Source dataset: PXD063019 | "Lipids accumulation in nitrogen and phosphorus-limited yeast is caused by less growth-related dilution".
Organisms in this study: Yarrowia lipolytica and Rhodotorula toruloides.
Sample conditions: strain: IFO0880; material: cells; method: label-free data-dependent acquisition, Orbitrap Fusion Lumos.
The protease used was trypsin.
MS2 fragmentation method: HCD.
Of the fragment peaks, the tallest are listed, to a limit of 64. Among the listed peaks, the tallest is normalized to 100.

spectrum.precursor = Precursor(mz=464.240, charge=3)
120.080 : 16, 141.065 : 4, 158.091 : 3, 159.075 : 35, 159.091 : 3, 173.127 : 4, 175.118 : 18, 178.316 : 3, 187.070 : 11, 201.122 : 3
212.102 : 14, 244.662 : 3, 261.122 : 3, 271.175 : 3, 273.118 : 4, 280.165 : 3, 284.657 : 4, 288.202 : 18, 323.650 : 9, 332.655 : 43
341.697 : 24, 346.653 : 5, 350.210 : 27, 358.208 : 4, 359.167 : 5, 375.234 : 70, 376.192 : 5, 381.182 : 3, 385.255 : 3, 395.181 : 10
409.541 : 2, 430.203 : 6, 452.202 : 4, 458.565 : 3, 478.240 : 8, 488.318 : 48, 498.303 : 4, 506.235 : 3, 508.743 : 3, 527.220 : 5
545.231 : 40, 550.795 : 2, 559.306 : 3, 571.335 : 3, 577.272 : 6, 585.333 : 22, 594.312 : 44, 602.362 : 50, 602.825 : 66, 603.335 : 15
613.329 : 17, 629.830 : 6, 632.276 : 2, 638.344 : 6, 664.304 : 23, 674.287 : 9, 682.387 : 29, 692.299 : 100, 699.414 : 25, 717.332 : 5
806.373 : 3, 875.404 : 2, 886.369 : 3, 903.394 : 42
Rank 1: DASRDFPNLSIR, 99%
Modified residues: none
Monoisotopic mass: 1389.7001 Da
Matched intensity: 85%
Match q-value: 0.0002
Assigned peaks:
mz,ion
175.118,y1
288.202,y2
375.234,y3
488.318,y4
244.662,y4^2
602.362,y5
699.414,y6
350.210,y6^2
559.306,y9^2
602.825,y10^2
638.344,y11^2
187.070,b2
430.203,b4
545.231,b5
273.118,b5^2
692.299,b6
346.653,b6^2
395.181,b7^2
903.394,b8
452.202,b8^2
508.743,b9^2
158.091,y1-NH3
271.175,y2-NH3
358.208,y3-NH3
585.333,y5-NH3
682.387,y6-NH3
341.697,y6-NH3^2
550.795,y9-NH3^2
594.312,y10-NH3^2
629.830,y11-NH3^2
527.220,b5-H2O
674.287,b6-H2O
886.369,b8-NH3
159.075,a2
664.304,a6
875.404,a8
458.565,precursor-NH3^3
173.127,internal-LS-CO
201.122,internal-LS
212.102,internal-PN
359.167,internal-SRD
506.235,internal-SRDF
120.080,imm F